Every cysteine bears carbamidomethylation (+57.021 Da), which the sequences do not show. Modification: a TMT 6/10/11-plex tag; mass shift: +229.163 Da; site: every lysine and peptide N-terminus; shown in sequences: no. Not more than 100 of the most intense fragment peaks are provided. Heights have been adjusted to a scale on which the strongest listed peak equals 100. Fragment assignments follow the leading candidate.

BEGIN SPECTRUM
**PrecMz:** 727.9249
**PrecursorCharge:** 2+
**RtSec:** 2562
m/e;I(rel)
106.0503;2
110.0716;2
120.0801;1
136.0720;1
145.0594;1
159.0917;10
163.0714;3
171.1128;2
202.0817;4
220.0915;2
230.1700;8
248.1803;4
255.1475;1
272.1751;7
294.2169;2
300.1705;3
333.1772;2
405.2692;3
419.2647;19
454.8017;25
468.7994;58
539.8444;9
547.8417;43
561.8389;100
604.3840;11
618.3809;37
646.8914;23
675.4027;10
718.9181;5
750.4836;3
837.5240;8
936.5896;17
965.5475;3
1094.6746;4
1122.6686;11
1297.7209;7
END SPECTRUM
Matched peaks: 106.0503 -> y1 +S, 163.0714 -> y2 +G, 220.0915 -> y3 +G, 333.1772 -> y4 +I, 750.4836 -> b2 +KY, 837.5240 -> b3 +S, 936.5896 -> b4 +V, 468.7994 -> b4²⁺, 1122.6686 -> b5 +W, 561.8389 -> b5²⁺, 618.3809 -> b6²⁺ +I, 646.8914 -> b7²⁺ +G, 675.4027 -> b8²⁺ +G, 145.0594 -> y2-H2O, 202.0817 -> y3-H2O, 1094.6746 -> a5, 718.9181 -> parent-H2O²⁺, 171.1128 -> int. IG, 272.1751 -> int. WI-CO, 300.1705 -> int. WI, 159.0917 -> imm. W, 230.1700 -> intact tag
ID: KYSVWIGGS, probability 0.99
Precursor mass error: +1.2 ppm | Intensity explained: 71% | Measured neutral mass: 1453.835 Da | Cleavage: one end was not made by the enzyme

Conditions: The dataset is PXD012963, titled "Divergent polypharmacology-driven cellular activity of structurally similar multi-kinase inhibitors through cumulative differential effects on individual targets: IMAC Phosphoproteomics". Taxonomy: Homo sapiens. Cleavage enzyme: trypsin. Analysis was carried out on Q Exactive.